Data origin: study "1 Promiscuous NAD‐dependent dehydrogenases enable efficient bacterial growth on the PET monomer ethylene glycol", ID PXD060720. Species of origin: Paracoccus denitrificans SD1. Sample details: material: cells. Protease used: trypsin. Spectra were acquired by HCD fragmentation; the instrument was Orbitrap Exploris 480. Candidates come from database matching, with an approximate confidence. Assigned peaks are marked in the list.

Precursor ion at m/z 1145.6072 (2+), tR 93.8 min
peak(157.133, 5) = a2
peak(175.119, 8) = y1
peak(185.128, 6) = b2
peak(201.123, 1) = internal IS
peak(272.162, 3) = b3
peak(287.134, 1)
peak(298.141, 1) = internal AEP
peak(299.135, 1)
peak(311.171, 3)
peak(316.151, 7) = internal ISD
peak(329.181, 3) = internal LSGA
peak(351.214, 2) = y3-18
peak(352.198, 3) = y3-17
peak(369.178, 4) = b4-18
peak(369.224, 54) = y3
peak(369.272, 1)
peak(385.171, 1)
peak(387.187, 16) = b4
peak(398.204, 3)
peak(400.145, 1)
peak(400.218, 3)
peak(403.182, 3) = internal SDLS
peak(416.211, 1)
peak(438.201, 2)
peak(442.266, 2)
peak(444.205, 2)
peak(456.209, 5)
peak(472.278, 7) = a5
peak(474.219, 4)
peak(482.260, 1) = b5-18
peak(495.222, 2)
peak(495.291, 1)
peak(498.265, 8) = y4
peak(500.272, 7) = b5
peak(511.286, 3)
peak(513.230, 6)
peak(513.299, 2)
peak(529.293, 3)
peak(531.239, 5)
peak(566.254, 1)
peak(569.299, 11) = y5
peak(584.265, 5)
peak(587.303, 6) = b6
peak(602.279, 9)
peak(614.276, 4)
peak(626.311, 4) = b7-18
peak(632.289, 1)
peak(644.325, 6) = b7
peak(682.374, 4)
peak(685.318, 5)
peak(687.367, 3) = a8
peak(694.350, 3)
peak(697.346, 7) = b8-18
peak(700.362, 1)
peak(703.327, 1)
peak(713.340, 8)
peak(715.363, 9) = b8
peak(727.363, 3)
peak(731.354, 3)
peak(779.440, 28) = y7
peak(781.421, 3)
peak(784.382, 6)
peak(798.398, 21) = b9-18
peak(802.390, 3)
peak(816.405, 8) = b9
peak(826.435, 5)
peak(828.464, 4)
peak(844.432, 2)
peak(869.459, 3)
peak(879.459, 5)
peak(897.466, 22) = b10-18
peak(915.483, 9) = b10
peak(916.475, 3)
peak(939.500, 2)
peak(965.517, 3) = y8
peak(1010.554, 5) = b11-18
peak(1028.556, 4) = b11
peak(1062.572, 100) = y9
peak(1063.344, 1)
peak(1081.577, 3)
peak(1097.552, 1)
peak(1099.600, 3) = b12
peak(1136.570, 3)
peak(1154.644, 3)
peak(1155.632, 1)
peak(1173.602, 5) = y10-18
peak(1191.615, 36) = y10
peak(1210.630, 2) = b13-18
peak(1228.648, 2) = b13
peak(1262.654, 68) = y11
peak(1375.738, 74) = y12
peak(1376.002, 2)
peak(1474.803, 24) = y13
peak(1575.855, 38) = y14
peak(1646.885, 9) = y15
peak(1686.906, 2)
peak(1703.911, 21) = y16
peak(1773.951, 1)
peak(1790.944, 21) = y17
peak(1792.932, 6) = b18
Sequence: AISDLSGATVIAEPWPLAEPPR (99%)
PTMs: none | Elemental formula: C104H164N26O32 | Calculated monoisotopic mass: 2289.2005 Da | From protein: ABC-type transport auxiliary lipoprotein component domain-containing protein (Pden_2691, A1B5I4) | Position in protein: 92-113 | Measured neutral mass: 2289.200 Da | Residues whose order the peaks leave open: A1-I2, P16-L17